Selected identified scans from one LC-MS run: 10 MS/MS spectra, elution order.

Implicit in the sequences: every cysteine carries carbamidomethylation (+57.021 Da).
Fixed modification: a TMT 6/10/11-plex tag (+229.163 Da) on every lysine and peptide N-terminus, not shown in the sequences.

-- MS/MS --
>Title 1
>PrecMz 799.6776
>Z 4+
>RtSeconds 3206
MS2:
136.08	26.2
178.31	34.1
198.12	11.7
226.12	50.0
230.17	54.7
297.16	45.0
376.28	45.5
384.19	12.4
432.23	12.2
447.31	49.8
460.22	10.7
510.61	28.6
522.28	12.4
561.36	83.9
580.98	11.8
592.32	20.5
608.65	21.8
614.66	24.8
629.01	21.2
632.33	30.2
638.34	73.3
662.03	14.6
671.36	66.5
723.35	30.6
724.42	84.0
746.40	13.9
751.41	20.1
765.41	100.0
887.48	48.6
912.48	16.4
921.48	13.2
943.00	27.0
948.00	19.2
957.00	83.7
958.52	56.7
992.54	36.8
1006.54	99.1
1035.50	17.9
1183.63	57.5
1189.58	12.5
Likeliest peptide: YEGGSPAGSHKPNTAVPQAYYNAK isolated at M+1 (prob. 99%)
PTMs: only the fixed ones
Share of listed intensity explained: 85%
Observed mass: 3194.681 Da (M+1 peak)
Peak annotations:
ion	m/z
b11^2	765.41
b16^2	1006.54
y4	724.42
y3	561.36
b15^2	957.00
b15^3	638.34
b16^3	671.36
y8	1183.63
y6	958.52
whole tag	230.17
int PQ	226.12
y2	447.31
y5	887.48
y1	376.28
int PQA	297.16
b5	723.35
b11^3	510.61
Imm-Y	136.08
b14^3	614.66
y8^2	592.32
b15-18^2	948.00
b9	1035.50
b14-18^2	912.48
b18^3	746.40
b14^2	921.48
b2	522.28
int PNTA	384.19
b13^3	580.98
int PQ-28	198.12
int PQAY	460.22

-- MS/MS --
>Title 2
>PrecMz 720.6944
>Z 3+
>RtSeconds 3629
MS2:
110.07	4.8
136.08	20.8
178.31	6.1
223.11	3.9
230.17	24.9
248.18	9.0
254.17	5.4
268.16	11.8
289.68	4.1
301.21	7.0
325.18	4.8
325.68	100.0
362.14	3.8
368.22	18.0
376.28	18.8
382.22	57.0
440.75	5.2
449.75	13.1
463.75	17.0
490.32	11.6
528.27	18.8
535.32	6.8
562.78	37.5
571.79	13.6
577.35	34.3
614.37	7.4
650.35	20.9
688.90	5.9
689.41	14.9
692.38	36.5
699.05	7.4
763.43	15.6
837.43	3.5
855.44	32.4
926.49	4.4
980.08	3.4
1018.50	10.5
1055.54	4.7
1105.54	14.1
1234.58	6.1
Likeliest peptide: APHDLYESYYN[Deamidated]SNK (prob. 99%)
PTMs: deamidation on N11
Share of listed intensity explained: 83%
Observed mass: 2159.061 Da
Peak annotations:
ion	m/z
b4^2	325.68
b5^2	382.22
b8-18^2	562.78
y4	692.38
y3	577.35
y5	855.44
whole tag	230.17
b4	650.35
Imm-Y	136.08
b7^2	528.27
y1	376.28
b6^2	463.75
b5	763.43
y7	1105.54
b8^2	571.79
b3^2	268.16
y2	490.32
y6	1018.50
b1	301.21
b3	535.32
y8	1234.58
Imm-H	110.07
b7	1055.54
b6	926.49
y5-18	837.43

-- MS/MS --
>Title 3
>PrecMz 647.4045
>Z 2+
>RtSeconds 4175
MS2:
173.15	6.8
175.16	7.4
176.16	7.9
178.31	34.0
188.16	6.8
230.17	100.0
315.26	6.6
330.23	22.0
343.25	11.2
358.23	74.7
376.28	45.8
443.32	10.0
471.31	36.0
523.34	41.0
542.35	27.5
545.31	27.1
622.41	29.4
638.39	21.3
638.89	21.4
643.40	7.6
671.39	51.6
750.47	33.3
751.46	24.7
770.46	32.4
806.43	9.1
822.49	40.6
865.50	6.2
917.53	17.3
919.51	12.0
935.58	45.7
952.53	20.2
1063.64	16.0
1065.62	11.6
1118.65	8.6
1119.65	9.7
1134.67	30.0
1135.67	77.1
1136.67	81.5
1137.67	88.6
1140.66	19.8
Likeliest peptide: QLAEVFK isolated at M+1 (prob. 99%)
PTMs: only the fixed ones
Share of listed intensity explained: 55%
Observed mass: 1292.794 Da (M+1 peak)
Peak annotations:
ion	m/z
whole tag	230.17
b1	358.23
b4	671.39
y1	376.28
y6	935.58
y2	523.34
y5	822.49
b2	471.31
b5	770.46
y3	622.41
b3	542.35
y4	751.46
a1	330.23
p-17^2 M+1	638.89
p-17^2	638.39
b6	917.53
a2	443.32
a4	643.40

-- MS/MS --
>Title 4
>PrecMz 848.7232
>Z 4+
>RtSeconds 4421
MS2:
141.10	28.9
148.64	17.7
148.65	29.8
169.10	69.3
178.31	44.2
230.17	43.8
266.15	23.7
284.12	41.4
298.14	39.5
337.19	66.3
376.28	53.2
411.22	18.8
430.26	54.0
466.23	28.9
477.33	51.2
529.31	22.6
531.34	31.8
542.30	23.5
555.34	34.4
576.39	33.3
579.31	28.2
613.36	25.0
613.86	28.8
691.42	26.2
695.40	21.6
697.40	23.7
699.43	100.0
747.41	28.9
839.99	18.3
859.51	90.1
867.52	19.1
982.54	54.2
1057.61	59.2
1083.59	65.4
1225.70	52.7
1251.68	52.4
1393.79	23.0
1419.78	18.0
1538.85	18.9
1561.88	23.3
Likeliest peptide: VTTPAPADTPAPAPAEIPAPAPAPTPADVTK isolated at M+1 (prob. 99%)
PTMs: only the fixed ones
Share of listed intensity explained: 85%
Observed mass: 3390.864 Da (M+1 peak)
Peak annotations:
ion	m/z
b5	699.43
y6	859.51
int PA	169.10
int PAPA	337.19
b9	1083.59
y8	1057.61
b8	982.54
y6^2	430.26
y1	376.28
y10	1225.70
b11	1251.68
y2	477.33
whole tag	230.17
int PAD	284.12
int PAE	298.14
y3	576.39
b3	531.34
int PAPAE	466.23
int PA-28	141.10
y10^2 M+1	613.86
int PAPAEI	579.31
y4	691.42
y10^2	613.36
y12^2	697.40
int PAP	266.15
y14	1561.88
y12	1393.79
y8^2	529.31
b7	867.52
int PAEI	411.22
b13	1419.78

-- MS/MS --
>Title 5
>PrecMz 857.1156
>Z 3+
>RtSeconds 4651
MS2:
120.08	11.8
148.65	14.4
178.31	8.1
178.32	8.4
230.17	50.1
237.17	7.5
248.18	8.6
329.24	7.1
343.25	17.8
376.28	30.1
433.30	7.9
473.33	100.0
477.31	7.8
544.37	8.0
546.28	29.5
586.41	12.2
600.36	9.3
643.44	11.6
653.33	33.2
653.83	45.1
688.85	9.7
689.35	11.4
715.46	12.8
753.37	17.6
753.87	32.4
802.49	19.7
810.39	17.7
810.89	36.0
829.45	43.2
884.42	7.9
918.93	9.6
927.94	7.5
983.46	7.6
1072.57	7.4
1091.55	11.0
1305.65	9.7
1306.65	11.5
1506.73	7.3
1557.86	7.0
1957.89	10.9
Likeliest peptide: RPMYQADVDAENFSELPK isolated at M+1 (prob. 95%)
PTMs: only the fixed ones
Share of listed intensity explained: 72%
Observed mass: 2568.325 Da (M+1 peak)
Peak annotations:
ion	m/z
y2	473.33
whole tag	230.17
b9^2 M+1	653.83
b12^2 M+1	810.89
b9^2	653.33
b11^2 M+1	753.87
y1	376.28
b7^2	546.28
y5	802.49
b12^2	810.39
b11^2	753.37
y4	715.46
y3	586.41
Imm-F	120.08
b9 M+1	1306.65
b10^2 M+1	689.35
b7	1091.55
b9	1305.65
b10^2	688.85
b14-17^2	918.93
b15-17^2	983.46
y2^2	237.17

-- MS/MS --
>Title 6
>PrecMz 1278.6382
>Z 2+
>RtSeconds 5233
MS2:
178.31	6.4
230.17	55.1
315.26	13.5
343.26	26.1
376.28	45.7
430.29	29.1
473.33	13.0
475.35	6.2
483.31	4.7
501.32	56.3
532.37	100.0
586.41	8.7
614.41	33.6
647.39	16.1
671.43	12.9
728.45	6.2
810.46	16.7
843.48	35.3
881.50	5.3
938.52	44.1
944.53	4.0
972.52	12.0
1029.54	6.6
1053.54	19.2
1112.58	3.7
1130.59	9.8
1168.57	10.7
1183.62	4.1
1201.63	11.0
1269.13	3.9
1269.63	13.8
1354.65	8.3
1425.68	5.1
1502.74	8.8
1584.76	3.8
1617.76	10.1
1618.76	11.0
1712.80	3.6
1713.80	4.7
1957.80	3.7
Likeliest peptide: LSAIGGDEGTAWDDGAYDGVK isolated at M+1 (prob. 99%)
PTMs: only the fixed ones
Share of listed intensity explained: 98%
Observed mass: 2555.262 Da (M+1 peak)
Peak annotations:
ion	m/z
y3	532.37
b3	501.32
whole tag	230.17
y1	376.28
y7	938.52
b7	843.48
b4	614.41
b2	430.29
b1	343.26
y8	1053.54
y5	810.46
y4	647.39
p-17^2	1269.63
a1	315.26
a3	473.33
b5	671.43
b8	972.52
b11	1201.63
b14 M+1	1618.76
y9	1168.57
b14	1617.76
b10	1130.59
b13	1502.74
a4	586.41
y10	1354.65
b9	1029.54
y2	475.35
b6	728.45
y6	881.50
y11	1425.68
y14 M+1	1713.80
b3-18	483.31
b11-18	1183.62
a8	944.53
p-18^2	1269.13
b10-18	1112.58
y14	1712.80

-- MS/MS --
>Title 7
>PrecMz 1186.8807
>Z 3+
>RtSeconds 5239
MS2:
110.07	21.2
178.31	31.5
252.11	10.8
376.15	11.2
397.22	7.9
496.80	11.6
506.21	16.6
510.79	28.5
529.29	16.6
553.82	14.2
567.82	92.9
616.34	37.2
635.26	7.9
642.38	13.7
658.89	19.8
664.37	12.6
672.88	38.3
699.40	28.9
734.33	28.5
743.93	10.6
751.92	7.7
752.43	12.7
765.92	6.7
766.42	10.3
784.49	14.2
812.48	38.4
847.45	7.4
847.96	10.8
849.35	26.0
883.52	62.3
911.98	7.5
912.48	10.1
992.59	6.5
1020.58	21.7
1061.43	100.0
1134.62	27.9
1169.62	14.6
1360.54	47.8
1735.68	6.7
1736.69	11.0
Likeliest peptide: NGQIGIAHNPLWYEPYDPSDPDDVEGCNR isolated at M+1 (prob. 99%)
PTMs: only the fixed ones
Share of listed intensity explained: 87%
Observed mass: 3557.620 Da (M+1 peak)
Peak annotations:
ion	m/z
y9	1061.43
b9^2	567.82
b7	883.52
y12	1360.54
b6	812.48
b11^2	672.88
b10^2	616.34
b5	699.40
b8^2	510.79
y6	734.33
b9	1134.62
y7	849.35
b8	1020.58
Imm-H	110.07
b3	529.29
y4	506.21
a6	784.49
b4	642.38
b11-17^2	664.37
int PYD	376.15
y15 M+1	1736.69
int HN	252.11
b13^2 M+1	847.96
b12^2 M+1	766.42
b14^2 M+1	912.48
int PLW	397.22
y5	635.26
b14^2	911.98
b13^2	847.45
b12^2	765.92
y15	1735.68
a8	992.59

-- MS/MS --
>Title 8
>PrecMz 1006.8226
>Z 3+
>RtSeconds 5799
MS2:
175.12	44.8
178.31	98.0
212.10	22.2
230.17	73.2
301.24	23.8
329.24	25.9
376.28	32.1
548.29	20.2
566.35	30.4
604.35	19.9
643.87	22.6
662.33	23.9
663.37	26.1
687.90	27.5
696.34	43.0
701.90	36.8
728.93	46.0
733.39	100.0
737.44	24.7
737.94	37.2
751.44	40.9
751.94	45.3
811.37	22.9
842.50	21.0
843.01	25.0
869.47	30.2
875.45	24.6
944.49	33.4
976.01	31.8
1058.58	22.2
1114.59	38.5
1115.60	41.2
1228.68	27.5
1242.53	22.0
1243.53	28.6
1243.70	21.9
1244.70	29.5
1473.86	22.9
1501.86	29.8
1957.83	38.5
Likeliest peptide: SSLSEPNLGIFNTWSENTDCCK isolated at M+1 (prob. 90%)
PTMs: only the fixed ones
Share of listed intensity explained: 33%
Observed mass: 3017.446 Da (M+1 peak)
Peak annotations:
ion	m/z
b5	733.39
whole tag	230.17
y3	696.34
b9 M+1	1115.60
b9	1114.59
b7	944.49
y1	376.28
y8 M+1	1243.53
y4	811.37
y8	1242.53
b4	604.35

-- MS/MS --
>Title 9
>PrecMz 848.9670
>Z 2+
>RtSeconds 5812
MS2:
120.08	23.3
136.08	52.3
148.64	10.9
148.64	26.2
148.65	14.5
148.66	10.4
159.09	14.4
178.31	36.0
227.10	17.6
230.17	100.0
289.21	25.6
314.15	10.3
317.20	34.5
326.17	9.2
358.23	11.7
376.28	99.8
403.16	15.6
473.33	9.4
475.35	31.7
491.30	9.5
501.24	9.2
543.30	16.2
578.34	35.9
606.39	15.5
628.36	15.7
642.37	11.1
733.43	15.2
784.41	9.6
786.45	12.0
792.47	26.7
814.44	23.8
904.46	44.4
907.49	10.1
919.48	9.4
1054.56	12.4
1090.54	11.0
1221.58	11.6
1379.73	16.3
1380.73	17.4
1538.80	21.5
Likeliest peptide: SPEVFDWMVK isolated at M+1 (prob. 99%)
PTMs: only the fixed ones
Share of listed intensity explained: 60%
Observed mass: 1695.919 Da (M+1 peak)
Peak annotations:
ion	m/z
whole tag	230.17
y1	376.28
b6	904.46
b1	317.20
y2	475.35
y4	792.47
a1	289.21
Imm-F	120.08
int PE	227.10
y9 M+1	1380.73
y9	1379.73
b3	543.30
y3	606.39
Imm-W	159.09
y6	1054.56
b8	1221.58
b4	642.37
b7	1090.54
y5	907.49
int PEV	326.17

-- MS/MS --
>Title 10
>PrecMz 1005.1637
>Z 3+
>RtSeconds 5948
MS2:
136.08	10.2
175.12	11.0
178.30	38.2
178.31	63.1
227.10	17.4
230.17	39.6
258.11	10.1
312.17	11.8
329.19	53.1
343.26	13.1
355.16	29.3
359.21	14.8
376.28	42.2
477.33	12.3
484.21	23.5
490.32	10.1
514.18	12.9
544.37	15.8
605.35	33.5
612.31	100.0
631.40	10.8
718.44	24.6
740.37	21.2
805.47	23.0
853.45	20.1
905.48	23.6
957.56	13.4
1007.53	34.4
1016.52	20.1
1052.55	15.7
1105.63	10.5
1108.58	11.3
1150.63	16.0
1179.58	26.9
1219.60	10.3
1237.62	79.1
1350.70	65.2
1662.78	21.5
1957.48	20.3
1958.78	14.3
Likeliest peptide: LFDLSSDTELPEQEYYLQPGEPGR isolated at M+1 (prob. 99%)
PTMs: only the fixed ones
Share of listed intensity explained: 69%
From protein: Nuclear pore complex protein NUP88 (NUP88, Q9FFK6)
Protein positions: 189-212
Organism: Arabidopsis thaliana
Observed mass: 3012.469 Da (M+1 peak)
Peak annotations:
ion	m/z
y6	612.31
b9	1237.62
b10	1350.70
y3	329.19
whole tag	230.17
b7	1007.53
b3	605.35
int PEQ	355.16
y10	1179.58
b4	718.44
int PEQE	484.21
b5	805.47
y14	1662.78
y7	740.37
y9	1016.52
y8	853.45
int PE	227.10
b1	343.26
y3-17	312.17
b8	1108.58
y1	175.12
b9-18	1219.60
Imm-Y	136.08
int EQ	258.11
b2	490.32

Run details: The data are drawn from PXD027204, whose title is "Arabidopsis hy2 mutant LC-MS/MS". The sample material stems from Arabidopsis thaliana. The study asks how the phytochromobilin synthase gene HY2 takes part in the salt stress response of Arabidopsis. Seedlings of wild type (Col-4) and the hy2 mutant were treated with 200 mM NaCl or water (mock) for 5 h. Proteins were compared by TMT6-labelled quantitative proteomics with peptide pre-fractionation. Sample conditions: strain: Col-4; material: seedlings; genotype: wild type; medium: half-strength Murashige and Skoog, 1% sucrose, agar; fraction: 5. The proteins were cleaved with trypsin. Fragmentation was carried out by HCD, with Orbitrap Fusion Lumos as the instrument.